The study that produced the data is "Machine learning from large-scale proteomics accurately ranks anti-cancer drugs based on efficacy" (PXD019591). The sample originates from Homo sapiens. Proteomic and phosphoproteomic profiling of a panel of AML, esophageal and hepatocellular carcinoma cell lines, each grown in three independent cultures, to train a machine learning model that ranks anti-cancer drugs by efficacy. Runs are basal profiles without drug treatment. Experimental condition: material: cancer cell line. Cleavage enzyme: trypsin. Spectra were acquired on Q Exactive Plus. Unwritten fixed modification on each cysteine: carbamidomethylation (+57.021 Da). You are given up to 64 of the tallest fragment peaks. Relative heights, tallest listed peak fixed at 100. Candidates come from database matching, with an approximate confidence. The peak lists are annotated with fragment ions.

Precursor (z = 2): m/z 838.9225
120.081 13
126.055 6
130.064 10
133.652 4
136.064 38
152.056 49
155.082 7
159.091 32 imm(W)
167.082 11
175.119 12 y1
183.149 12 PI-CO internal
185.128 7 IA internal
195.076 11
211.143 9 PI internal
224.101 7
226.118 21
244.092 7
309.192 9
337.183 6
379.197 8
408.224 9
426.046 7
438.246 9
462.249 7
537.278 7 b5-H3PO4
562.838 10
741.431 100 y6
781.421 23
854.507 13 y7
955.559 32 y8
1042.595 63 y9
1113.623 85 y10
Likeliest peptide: WS(+79.97)PIASTLPELVQR
Conf.: 90%
Competing matches: none
Mods: phosphorylation on S2
Elemental formula: C73H118N19O24P
Precursor error: -1.8 ppm
From protein: Dynactin subunit 2 (DCTN2, Q13561)
Position in protein: 319-332
Taxon: Homo sapiens